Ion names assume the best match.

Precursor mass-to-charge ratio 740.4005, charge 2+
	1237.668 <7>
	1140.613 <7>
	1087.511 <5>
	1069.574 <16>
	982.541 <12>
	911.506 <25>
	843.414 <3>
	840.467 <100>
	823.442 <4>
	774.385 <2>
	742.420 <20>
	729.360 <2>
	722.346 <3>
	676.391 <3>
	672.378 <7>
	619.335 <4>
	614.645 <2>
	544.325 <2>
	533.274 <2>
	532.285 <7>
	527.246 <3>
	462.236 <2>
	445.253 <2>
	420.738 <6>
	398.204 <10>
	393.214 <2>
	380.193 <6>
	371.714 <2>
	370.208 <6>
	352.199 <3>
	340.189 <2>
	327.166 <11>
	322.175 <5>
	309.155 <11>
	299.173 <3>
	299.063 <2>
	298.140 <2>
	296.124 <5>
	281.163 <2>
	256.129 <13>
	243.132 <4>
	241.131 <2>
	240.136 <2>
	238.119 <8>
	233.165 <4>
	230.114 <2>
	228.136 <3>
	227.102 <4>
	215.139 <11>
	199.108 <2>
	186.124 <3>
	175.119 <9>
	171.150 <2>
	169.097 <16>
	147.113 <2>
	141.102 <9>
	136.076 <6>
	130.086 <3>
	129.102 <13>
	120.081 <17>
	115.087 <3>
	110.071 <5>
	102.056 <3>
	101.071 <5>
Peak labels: 175.119: y1 +R, 544.325: y5, 672.378: y7 +GA, 840.467: y9 +PA, 420.738: y9++, 911.506: y10 +A, 982.541: y11 +A, 1069.574: y12 +S, 1140.613: y13 +A, 1237.668: y14 +P, 619.335: y14++, 243.132: b2 +EL, 340.189: b3 +P, 823.442: y9-NH3, 322.175: b3-H2O, 393.214: b4-H2O, 102.056: a1, 215.139: a2, 141.102: internal PA-CO, 169.097: internal PA, 228.136: internal NL, 230.114: internal ASA, 238.119: internal PAS-H2O, 240.136: internal AAP, 256.129: internal PAS, 299.173: internal ANL, 327.166: internal PASA, 370.208: internal AANL, 398.204: internal PASAA
First choice: ELPASAAPAGAANLAR [0.99]
Monoisotopic mass: 1478.7841 Da
Precursor mass error: +1.6 ppm
Bond coverage: 9 of 15
Measured neutral mass: 1478.786 Da
Order not fixed by the main ion series: E1-L2, P8-A9, G10-A11, A12-A15

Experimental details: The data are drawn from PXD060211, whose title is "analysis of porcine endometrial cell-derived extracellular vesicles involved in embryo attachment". The specimen is from Sus scrofa domesticus. Sample details: strain: primary endometrial cells; material: extracellular vesicles from cell culture medium; medium: DMEM without fetal bovine serum. Enzyme used for proteolysis: trypsin. Instrument for these spectra: Q Exactive.